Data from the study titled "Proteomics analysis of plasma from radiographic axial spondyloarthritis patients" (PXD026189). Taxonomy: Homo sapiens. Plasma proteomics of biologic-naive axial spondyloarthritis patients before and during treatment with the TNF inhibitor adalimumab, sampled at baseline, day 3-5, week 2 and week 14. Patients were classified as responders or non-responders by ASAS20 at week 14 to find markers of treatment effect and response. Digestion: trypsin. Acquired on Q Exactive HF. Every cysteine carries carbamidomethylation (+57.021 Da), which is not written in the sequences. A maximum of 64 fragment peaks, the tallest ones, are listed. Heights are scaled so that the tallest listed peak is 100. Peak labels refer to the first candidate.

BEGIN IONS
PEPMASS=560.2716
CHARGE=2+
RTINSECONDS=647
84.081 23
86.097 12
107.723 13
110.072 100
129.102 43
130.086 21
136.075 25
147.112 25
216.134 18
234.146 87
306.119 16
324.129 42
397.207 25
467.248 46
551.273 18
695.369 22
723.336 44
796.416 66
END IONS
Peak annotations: y1 at 147.112; y2 at 234.146; y3 at 397.207; y6 at 695.369; y7 at 796.416; b3 at 324.129; b7 at 723.336; y1-H2O at 129.102; y1-NH3 at 130.086; y2-H2O at 216.134; b3-H2O at 306.119; parent-H2O++ at 551.273; K-NH3 immonium at 84.081; L/I immonium at 86.097; H immonium at 110.072; Y immonium at 136.075
Putative peptide: GEHTGQLYSK (confidence 99%)
Theoretical neutral mass: 1118.5356 Da
Explained intensity: 91%
Bond coverage: 5 of 9
From protein: Apolipoprotein B-100 (APOB, P04114)
Location: 1921-1930
Specificity: one end was not made by the enzyme
Residues whose order the peaks leave open: G1-H3, G5-L7